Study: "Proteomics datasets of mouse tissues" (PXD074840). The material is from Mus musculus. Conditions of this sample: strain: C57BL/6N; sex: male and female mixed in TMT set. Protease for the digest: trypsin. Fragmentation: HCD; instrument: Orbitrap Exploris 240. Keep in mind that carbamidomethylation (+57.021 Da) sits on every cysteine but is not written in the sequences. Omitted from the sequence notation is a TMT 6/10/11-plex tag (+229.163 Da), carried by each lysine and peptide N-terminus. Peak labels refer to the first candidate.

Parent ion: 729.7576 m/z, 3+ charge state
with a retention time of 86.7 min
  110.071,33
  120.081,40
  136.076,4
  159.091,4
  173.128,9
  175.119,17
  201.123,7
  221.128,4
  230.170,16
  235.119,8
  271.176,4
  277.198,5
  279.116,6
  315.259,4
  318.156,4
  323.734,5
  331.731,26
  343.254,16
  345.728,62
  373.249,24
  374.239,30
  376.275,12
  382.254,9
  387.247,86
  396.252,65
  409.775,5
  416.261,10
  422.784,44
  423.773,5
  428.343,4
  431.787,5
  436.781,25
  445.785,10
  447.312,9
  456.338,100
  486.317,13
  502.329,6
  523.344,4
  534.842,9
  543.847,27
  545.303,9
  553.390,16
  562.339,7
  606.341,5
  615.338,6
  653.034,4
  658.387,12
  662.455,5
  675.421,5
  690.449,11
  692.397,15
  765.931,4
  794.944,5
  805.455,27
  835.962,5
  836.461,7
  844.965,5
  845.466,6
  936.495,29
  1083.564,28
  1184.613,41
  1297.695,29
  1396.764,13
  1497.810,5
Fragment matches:
ion	m/z
immonium H	110.071
immonium F	120.081
internal TV-CO	173.128
y1	175.119
internal TV	201.123
intact tag	230.170
internal PH	235.119
y2-NH3	271.176
internal FM	279.116
a1	315.259
b1	343.254
b4++	345.728
b5-H2O++	387.247
b5++	396.252
y3	416.261
a2	428.343
b6-H2O++	436.781
b6++	445.785
b2	456.338
b7++	502.329
b8-H2O++	543.847
y4	545.303
b3	553.390
y5	658.387
a4	662.455
b4	690.449
y6	805.455
y7	936.495
y8	1083.564
y9	1184.613
y10	1297.695
y11	1396.764
y12	1497.810
Leading candidate: LIPHTVLTFMFLEQLR (prob. 0.99)
Mods: only the fixed ones; Calculated monoisotopic mass: 2186.2489 Da; Mass error: +1.0 ppm; Matched intensity: 73%; Bond coverage: 14 of 15; Neutral mass: 2186.251 Da; Order not shown by the fragments: Q14-L15